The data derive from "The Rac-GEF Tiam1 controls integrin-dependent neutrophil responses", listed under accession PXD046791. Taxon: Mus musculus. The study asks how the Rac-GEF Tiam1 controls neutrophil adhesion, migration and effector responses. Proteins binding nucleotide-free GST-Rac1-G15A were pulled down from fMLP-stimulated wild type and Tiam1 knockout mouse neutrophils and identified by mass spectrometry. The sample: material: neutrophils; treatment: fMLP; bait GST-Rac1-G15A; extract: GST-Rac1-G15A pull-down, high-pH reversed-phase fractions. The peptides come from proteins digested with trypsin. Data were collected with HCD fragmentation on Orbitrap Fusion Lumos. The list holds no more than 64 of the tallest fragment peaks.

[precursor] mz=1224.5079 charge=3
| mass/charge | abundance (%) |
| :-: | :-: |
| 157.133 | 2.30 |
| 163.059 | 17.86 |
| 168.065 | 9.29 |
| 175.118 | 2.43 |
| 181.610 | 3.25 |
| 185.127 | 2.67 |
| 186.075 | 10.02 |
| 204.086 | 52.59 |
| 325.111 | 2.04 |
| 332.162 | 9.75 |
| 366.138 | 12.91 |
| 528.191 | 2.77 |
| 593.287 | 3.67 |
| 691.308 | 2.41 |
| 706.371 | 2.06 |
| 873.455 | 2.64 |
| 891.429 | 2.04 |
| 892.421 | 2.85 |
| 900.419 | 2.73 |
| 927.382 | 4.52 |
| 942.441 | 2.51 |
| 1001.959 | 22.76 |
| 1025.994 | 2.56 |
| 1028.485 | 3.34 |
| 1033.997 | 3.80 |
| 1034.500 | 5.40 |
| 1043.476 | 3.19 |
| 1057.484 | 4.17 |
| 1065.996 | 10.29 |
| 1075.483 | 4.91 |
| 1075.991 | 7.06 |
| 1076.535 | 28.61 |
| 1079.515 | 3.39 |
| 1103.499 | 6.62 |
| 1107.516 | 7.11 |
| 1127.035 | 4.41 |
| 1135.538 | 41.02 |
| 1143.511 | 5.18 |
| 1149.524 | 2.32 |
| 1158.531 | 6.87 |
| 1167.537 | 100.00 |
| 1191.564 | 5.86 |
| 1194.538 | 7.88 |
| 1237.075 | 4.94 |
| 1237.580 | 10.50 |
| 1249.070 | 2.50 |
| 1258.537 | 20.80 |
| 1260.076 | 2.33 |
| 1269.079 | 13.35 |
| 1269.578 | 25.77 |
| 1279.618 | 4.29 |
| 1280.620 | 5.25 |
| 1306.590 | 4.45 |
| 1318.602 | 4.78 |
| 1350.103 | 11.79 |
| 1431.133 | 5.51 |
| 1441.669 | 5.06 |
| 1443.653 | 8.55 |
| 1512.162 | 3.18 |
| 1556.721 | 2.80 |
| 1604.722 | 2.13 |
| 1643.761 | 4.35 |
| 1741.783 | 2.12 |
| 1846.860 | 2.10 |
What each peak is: 175.118 y1 +R | 873.455 y7 | 1103.499 y9 +DD | 900.419 y15++ | 185.127 b2 +AL | 332.162 b3 +M(ox) | 691.308 b6 +PFD | 891.429 b8 +SL | 1028.485 b9 +H | 1143.511 b10 +D | 1258.537 b11 +D | 1741.783 b15 | 1079.515 b10-CH4SO | 1194.538 b11-CH4SO | 157.133 a2 | 168.065 oxonium HexNAc-2H2O | 186.075 oxonium HexNAc-H2O | 204.086 oxonium HexNAc | 366.138 oxonium HexHexNAc | 528.191 oxonium Hex2HexNAc | 1065.996 Y0++ | 1167.537 Y1++ | 1269.079 Y2++ | 1350.103 Y3++ | 1431.133 Y4++ | 1512.162 Y5++ | 1269.578 Y2++ iso1
Candidate: ALM(ox)PFDSLHDDPC(cam)LLTNR plus an N-glycan near 1541 Da; its composition is open
Est. probability: 0.90